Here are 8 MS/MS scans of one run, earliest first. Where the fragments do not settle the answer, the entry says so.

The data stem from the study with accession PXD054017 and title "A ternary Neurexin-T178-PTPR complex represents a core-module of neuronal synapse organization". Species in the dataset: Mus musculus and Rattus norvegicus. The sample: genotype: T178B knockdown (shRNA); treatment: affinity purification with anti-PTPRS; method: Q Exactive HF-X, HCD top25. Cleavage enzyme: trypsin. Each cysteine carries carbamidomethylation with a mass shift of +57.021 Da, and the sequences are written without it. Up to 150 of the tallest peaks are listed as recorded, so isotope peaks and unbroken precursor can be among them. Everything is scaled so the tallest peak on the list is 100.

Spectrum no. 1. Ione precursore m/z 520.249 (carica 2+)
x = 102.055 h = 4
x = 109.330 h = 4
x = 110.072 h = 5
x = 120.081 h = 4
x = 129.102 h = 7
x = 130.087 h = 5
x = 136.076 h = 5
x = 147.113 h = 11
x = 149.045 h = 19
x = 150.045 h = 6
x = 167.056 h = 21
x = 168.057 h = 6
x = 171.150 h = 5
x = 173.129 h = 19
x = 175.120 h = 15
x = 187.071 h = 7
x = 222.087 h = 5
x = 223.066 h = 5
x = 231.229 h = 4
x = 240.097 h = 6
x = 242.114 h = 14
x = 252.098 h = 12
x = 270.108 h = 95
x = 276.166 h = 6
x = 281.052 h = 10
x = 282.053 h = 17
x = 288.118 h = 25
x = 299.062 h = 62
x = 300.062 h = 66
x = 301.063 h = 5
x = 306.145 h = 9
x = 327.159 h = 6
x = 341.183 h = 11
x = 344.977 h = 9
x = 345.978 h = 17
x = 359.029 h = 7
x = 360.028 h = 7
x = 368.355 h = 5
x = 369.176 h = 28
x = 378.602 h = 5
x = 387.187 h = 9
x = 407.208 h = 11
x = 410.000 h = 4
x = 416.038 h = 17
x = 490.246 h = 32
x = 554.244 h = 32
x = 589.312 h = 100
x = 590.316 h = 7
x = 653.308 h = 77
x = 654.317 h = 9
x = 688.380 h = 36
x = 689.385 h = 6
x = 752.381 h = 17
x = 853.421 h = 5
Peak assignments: y1 (175.120) | b2 (187.071) | b3-H2O (270.108) | y2 (276.166) | b3 (288.118) | y5(2+) (327.159) | b4-H2O (369.176) | b4 (387.187) | y3 (407.208) | y4-CH4SO (490.246) | y4 (554.244) | y5-CH4SO (589.312) | y5-CH4SO isotope (590.316) | y5 (653.308) | y5 isotope (654.317) | y6-CH4SO (688.380) | y6-CH4SO isotope (689.385) | y6 (752.381) | y7 (853.421)
Matches: {"(+27.99)-SATVVM(+15.99)MTR": "80%", "(+27.99)-SATVVMM(+15.99)TR": "5%"}

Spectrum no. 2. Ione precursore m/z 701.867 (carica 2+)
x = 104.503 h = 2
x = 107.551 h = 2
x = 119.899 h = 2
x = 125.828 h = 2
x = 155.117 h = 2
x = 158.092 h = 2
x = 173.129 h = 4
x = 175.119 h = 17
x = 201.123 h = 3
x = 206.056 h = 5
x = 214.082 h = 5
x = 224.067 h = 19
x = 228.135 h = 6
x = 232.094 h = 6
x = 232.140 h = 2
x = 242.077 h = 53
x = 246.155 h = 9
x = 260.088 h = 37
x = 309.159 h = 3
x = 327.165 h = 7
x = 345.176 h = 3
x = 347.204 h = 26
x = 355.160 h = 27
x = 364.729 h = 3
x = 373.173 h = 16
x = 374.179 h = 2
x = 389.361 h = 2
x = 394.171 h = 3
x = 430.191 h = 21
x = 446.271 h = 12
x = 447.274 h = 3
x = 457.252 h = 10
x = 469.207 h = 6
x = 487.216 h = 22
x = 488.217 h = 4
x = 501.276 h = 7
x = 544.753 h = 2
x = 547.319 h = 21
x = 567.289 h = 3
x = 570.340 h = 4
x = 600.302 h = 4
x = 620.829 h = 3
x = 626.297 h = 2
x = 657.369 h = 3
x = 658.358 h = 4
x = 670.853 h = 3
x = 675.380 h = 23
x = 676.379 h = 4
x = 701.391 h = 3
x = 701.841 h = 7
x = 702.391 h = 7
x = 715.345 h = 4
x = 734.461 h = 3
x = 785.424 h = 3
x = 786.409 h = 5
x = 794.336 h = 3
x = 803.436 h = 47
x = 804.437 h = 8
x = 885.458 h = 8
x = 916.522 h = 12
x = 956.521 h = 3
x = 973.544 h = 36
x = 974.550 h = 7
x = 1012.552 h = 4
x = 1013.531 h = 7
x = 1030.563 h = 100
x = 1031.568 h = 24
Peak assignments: y1-NH3 (158.092) | int SL-CO (173.129) | y1 (175.119) | int SL (201.123) | int LGG (228.135) | a3 (232.094) | b3-H2O (242.077) | y2 (246.155) | b3 (260.088) | a4 (345.176) | y3 (347.204) | b4-H2O (355.160) | b4 (373.173) | b4 isotope (374.179) | b5 (430.191) | y4 (446.271) | y4 isotope (447.274) | b6-H2O (469.207) | b6 (487.216) | b6 isotope (488.217) | y5 (547.319) | b7 (600.302) | y6-H2O (657.369) | y6-NH3 (658.358) | y6 (675.380) | y6 isotope (676.379) | y7-H2O (785.424) | y7-NH3 (786.409) | y7 (803.436) | y7 isotope (804.437) | y8 (916.522) | y9-NH3 (956.521) | y9 (973.544) | y9 isotope (974.550) | y10-H2O (1012.552) | y10-NH3 (1013.531) | y10 (1030.563) | y10 isotope (1031.568)
Matches: {"(+27.99)-GSSLGGLQQTVTAR": "85%"}

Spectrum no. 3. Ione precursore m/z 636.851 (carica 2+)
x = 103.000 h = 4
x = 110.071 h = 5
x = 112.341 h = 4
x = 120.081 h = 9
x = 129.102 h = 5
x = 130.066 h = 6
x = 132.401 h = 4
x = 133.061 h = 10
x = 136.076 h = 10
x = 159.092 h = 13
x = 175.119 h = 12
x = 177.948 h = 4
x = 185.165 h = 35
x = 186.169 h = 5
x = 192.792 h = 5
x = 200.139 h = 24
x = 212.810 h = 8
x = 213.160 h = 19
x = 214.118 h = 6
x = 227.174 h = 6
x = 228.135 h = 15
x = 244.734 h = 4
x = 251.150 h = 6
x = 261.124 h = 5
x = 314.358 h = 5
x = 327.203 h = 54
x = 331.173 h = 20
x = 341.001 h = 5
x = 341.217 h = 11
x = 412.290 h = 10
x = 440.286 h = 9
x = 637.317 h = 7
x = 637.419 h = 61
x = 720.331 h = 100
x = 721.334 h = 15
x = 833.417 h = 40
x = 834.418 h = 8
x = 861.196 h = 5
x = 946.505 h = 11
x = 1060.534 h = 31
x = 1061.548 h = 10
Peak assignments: Imm-Y (136.076) | y1 (175.119) | a2 (185.165) | a2 isotope (186.169) | int NI-CO (200.139) | b2 (213.160) | int VN (214.118) | int IL (227.174) | int NI (228.135) | int PY (261.124) | b3 (327.203) | y3 (331.173) | int NIL (341.217) | a4 (412.290) | b4 (440.286) | y6 (720.331) | y6 isotope (721.334) | y7 (833.417) | y7 isotope (834.418) | y8 (946.505) | y9 (1060.534)
Matches: {"LVNILPYES(-18.01)SR": "45%", "LVNILPYESS(-18.01)R": "45%"}

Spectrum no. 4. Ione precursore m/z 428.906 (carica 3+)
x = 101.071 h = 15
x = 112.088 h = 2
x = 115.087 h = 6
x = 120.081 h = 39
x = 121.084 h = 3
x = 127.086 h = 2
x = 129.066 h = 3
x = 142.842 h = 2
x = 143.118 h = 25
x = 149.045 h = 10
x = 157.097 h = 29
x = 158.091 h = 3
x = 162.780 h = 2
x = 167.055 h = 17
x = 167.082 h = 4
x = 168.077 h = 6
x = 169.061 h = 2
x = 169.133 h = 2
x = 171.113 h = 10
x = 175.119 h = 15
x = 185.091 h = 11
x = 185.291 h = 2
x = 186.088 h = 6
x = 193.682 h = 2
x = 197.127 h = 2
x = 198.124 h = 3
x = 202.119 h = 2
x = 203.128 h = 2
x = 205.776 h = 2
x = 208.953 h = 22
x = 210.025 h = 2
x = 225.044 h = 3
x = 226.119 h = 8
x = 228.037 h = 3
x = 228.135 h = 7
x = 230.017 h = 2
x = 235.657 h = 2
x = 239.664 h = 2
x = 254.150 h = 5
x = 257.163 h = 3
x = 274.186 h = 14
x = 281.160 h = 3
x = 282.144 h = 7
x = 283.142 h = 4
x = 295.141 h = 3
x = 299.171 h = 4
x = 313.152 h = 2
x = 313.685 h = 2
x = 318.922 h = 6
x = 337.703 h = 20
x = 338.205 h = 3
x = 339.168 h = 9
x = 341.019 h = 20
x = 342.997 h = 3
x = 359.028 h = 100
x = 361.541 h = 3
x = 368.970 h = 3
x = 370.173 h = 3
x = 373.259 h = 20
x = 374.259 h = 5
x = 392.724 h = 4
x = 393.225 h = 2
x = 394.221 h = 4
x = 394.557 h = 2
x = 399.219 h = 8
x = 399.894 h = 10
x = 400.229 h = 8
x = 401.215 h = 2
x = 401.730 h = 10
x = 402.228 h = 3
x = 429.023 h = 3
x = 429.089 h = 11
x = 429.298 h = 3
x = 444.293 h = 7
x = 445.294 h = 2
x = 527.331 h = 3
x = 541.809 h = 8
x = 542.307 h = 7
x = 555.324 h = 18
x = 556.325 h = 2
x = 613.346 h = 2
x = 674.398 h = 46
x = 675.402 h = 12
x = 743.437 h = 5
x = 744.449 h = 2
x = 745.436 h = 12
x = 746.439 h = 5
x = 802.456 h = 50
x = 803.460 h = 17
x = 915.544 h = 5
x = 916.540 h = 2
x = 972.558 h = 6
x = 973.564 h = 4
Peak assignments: Imm-Q (101.071) | Imm-R-NH3 (112.088) | Imm-F (120.081) | Imm-F isotope (121.084) | int GA (129.066) | int GL-CO (143.118) | a2 (157.097) | y1-NH3 (158.091) | b2-H2O (167.082) | int GL (171.113) | y1 (175.119) | b2 (185.091) | int QG (186.088) | int PQ-CO (198.124) | int PQ (226.119) | int GLG (228.135) | int T(-18.01)AV (254.150) | y2-NH3 (257.163) | y2 (274.186) | int PQG (283.142) | b3-H2O (295.141) | int QGL (299.171) | b3 (313.152) | y6(2+) (337.703) | y6(2+) isotope (338.205) | b4 (370.173) | y3 (373.259) | y3 isotope (374.259) | y8-H2O(2+) (392.724) | y8-H2O(2+) isotope (393.225) | y12(3+) (399.894) | y12(3+) isotope (400.229) | y8(2+) (401.730) | y4 (444.293) | y4 isotope (445.294) | y5 (527.331) | y11-H2O(2+) (541.809) | y11-H2O(2+) isotope (542.307) | y6 (674.398) | y6 isotope (675.402) | y7 (745.436) | y7 isotope (746.439) | y8 (802.456) | y8 isotope (803.460) | y9 (915.544) | y9 isotope (916.540) | y10 (972.558) | y10 isotope (973.564)
Matches: {"SPQGLGAFT(-18.01)AVVR": "90%"}

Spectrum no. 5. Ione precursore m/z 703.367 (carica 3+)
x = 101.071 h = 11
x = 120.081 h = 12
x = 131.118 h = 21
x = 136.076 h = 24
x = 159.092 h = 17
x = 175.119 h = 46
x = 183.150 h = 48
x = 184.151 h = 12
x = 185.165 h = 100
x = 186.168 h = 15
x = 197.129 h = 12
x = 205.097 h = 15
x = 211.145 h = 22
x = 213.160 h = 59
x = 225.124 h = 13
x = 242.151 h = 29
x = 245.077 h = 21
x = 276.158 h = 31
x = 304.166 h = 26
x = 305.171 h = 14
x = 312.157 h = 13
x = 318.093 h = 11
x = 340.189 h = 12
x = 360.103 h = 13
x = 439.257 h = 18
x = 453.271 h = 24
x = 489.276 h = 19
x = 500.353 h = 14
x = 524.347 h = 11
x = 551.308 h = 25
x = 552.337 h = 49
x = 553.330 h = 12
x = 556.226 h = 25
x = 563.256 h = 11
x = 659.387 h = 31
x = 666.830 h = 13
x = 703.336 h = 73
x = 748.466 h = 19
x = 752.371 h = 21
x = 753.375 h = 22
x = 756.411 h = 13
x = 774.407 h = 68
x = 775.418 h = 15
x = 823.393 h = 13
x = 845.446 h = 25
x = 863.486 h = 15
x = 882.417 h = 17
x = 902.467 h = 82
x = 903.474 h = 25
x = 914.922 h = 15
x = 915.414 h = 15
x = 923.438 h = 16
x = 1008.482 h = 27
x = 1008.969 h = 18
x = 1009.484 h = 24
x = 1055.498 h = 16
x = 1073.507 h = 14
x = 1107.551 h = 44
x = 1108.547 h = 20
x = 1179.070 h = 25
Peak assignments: Imm-Q (101.071) | y1 (175.119) | a2 (183.150) | a2 isotope (184.151) | b2 (211.145) | int PVD (312.157) | int PLE (340.189) | int DED (360.103) | int PLEV (439.257) | b4 (453.271) | y4 (489.276) | a5 (524.347) | b5 (552.337) | int PVDED (556.226) | y6 (659.387) | b7 (748.466) | y7-H2O (756.411) | y7 (774.407) | y8 (845.446) | b8 (863.486) | y9 (902.467) | y9 isotope (903.474) | b10 (1107.551) | b10 isotope (1108.547)
Matches: {"IPLEVPVDEDVGAN(+0.98)GLQSVR": "98%"}

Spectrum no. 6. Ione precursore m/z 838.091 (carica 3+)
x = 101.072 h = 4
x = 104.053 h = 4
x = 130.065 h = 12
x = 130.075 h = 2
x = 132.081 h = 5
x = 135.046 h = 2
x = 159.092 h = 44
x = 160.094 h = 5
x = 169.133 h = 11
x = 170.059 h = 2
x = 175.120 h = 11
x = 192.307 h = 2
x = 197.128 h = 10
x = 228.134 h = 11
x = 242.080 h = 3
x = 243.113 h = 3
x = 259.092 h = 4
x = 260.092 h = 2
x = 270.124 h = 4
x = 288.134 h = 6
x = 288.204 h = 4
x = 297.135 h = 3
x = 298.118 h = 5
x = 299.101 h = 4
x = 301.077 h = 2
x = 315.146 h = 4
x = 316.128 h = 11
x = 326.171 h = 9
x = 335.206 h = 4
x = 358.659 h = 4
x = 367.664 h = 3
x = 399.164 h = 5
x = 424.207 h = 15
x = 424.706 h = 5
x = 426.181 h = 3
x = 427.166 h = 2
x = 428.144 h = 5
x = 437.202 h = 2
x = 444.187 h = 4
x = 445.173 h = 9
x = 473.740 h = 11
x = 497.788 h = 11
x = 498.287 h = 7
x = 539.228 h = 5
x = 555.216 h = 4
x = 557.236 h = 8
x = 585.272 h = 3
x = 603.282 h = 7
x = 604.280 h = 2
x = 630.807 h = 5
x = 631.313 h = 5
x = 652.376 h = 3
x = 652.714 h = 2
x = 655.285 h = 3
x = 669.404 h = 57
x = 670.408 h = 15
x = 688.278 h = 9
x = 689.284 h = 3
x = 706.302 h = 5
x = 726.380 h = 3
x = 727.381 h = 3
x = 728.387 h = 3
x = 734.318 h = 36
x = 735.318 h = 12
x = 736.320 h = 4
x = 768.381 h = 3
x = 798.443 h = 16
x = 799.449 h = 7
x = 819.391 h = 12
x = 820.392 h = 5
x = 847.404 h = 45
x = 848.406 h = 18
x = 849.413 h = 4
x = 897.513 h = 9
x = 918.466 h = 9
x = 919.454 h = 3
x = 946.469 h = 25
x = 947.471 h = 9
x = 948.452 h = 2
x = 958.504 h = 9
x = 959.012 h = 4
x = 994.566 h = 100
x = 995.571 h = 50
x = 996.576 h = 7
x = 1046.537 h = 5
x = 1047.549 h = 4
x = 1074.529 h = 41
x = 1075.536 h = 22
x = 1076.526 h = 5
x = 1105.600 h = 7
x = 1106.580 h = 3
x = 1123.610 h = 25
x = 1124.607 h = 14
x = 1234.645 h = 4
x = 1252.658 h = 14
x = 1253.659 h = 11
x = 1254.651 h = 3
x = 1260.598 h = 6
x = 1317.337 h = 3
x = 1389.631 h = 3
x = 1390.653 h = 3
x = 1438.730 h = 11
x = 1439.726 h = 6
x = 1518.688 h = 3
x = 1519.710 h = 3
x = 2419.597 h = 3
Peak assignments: Imm-Q (101.072) | Imm-M (104.053) | Imm-W (159.092) | Imm-W isotope (160.094) | y1 (175.120) | b2-CH4SO (197.128) | int VQ (228.134) | b2-H2O (243.113) | int EE (259.092) | int WE-CO (288.134) | y2 (288.204) | int WE-H2O (298.118) | int QW (315.146) | int WE (316.128) | int EPV (326.171) | y6(2+) (335.206) | int QWE (444.187) | int WEE (445.173) | y9(2+) (497.788) | y9(2+) isotope (498.287) | b6-H2O (585.272) | b6 (603.282) | b6 isotope (604.280) | y6-NH3 (652.376) | y6 (669.404) | y6 isotope (670.408) | b7 (734.318) | b7 isotope (735.318) | b7 2nd isotope (736.320) | y7 (798.443) | y7 isotope (799.449) | b8 (847.404) | b8 isotope (848.406) | b8 2nd isotope (849.413) | y8 (897.513) | b9 (946.469) | b9 isotope (947.471) | y9 (994.566) | y9 isotope (995.571) | y9 2nd isotope (996.576) | a10 (1046.537) | a10 isotope (1047.549) | b10 (1074.529) | b10 isotope (1075.536) | y10-H2O (1105.600) | y10-NH3 (1106.580) | y10 (1123.610) | y10 isotope (1124.607) | y11-H2O (1234.645) | y11 (1252.658) | y11 isotope (1253.659) | b11 (1260.598) | b12 (1389.631) | y12 (1438.730) | y12 isotope (1439.726) | b13 (1518.688)
Matches: {"M(+15.99)LSAT(-18.01)TMIVQWEEPVEPNGLIR": "30%", "M(+15.99)LSATT(-18.01)MIVQWEEPVEPNGLIR": "30%", "M(+15.99)LS(-18.01)ATTMIVQWEEPVEPNGLIR": "25%"}

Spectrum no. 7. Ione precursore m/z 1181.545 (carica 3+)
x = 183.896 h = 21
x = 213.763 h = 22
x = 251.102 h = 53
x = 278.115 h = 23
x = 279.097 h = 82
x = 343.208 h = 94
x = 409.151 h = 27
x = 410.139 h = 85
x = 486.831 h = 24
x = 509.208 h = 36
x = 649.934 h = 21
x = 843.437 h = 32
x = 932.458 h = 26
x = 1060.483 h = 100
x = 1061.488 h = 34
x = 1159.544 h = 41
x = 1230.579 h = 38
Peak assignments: a2 (251.102) | b2 (279.097) | y3 (343.208) | b3 (410.139) | b4 (509.208) | y8 (843.437) | y10 (1060.483) | y10 isotope (1061.488) | y11 (1159.544) | y12 (1230.579)
Matches: {"N(+0.98)YMVQTEDQYSFIHEALLEAVGCGNTEVPAR": "85%"}

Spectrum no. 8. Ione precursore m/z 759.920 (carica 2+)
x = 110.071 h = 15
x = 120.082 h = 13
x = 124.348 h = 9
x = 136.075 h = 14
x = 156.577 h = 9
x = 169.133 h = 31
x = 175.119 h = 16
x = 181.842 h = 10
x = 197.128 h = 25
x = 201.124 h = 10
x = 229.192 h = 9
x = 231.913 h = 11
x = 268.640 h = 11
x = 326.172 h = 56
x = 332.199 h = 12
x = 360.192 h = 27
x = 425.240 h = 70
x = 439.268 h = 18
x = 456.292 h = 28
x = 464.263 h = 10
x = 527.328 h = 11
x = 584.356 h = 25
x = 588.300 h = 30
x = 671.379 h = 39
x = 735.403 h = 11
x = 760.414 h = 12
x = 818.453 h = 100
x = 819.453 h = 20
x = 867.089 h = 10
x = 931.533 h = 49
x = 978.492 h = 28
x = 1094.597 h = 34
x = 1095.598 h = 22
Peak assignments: Imm-F (120.082) | Imm-Y (136.075) | int PV-CO (169.133) | y1 (175.119) | int PV (197.128) | a2 (201.124) | b3 (326.172) | int PVY (360.192) | b4 (425.240) | y4-NH3 (439.268) | y4 (456.292) | y5 (527.328) | y6 (584.356) | b5 (588.300) | y7 (671.379) | y8 (818.453) | y8 isotope (819.453) | y9 (931.533) | y10 (1094.597) | y10 isotope (1095.598)
Matches: {"(+27.99)-SLPVYIFSGAPLAR": "90%"}